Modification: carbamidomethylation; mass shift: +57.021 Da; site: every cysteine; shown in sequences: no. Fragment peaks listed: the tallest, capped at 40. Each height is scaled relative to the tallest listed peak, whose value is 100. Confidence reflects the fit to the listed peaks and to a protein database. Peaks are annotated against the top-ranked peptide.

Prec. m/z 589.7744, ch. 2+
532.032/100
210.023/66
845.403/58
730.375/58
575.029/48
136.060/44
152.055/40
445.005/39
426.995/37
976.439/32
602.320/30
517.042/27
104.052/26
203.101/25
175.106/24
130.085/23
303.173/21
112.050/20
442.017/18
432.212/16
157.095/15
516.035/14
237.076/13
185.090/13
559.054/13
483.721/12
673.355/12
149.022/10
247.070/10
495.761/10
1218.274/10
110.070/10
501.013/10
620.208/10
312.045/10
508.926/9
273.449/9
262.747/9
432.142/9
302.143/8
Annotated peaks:
y3	303.173
y4	432.212
y6	602.320
y7	673.355
y8	730.375
y9	845.403
y10	976.439
b2	203.101
b2-H2O	185.090
a2	175.106
imm M	104.052
Suggested sequence: TTMDGAAVEAGR
Match confidence: 99%
Modified residues: none | Theoretical neutral mass: 1177.5397 Da | Precursor error: -4.7 ppm | Backbone bonds with an ion: 7 of 11 | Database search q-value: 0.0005 | Species: Bos taurus

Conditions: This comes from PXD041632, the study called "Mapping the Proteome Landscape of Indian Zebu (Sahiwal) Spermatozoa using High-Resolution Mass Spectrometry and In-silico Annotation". Sample from Bos taurus. Recorded for this sample: strain: Sahiwal; material: spermatozoa. The digest was prepared with trypsin. Analysis was carried out on maXis.